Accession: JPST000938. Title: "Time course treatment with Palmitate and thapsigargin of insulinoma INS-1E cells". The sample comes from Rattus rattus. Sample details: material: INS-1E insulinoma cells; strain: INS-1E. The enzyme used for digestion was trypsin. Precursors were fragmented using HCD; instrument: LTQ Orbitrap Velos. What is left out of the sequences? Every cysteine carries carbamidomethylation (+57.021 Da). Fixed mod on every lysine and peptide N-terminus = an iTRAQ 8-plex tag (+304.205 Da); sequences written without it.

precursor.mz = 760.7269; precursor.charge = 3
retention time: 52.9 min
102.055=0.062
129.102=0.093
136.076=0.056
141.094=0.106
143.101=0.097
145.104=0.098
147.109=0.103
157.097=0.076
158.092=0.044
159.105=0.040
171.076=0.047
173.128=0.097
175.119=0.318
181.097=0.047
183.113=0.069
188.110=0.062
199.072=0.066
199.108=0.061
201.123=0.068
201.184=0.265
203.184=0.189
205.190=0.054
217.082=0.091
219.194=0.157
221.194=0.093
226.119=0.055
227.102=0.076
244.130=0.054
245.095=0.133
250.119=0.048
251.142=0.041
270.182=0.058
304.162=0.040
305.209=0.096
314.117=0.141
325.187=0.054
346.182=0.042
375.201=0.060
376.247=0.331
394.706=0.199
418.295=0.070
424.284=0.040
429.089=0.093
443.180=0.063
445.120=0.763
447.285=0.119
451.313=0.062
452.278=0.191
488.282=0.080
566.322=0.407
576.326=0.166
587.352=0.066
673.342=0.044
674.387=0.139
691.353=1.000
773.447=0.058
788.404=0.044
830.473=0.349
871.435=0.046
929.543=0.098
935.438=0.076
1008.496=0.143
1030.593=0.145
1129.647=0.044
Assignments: 102.055 is imm. E; 129.102 is internal VG-CO; 157.097 is internal VG; 158.092 is y1-NH3+; 173.128 is internal VT-CO; 175.119 is y1+; 183.113 is internal VT-H2O; 199.072 is internal SE-H2O; 201.123 is internal VT; 217.082 is internal SE; 226.119 is internal GVS-H2O; 244.130 is internal GVS; 245.095 is internal PM[+15.9949]; 304.162 is y2+; 305.209 is cleaved tag; 375.201 is y3+; 376.247 is b1+; 447.285 is b2+; 488.282 is y4+; 576.326 is b3+; 587.352 is y5+; 673.342 is b4-H2O+; 674.387 is y6+; 691.353 is b4+; 773.447 is y7+; 788.404 is b5+; 830.473 is y8+; 871.435 is b6-CH4SO+; 929.543 is y9+; 935.438 is b6+; 1030.593 is y10+; 1129.647 is y11+
Possible sequences:
1. AAEDPM[+15.9949]SEVTVGVSVLAER | 0.99
Share of listed intensity explained: 52%
Backbone bonds with an ion: 17 of 18
Stretches of unproven order: S7-E8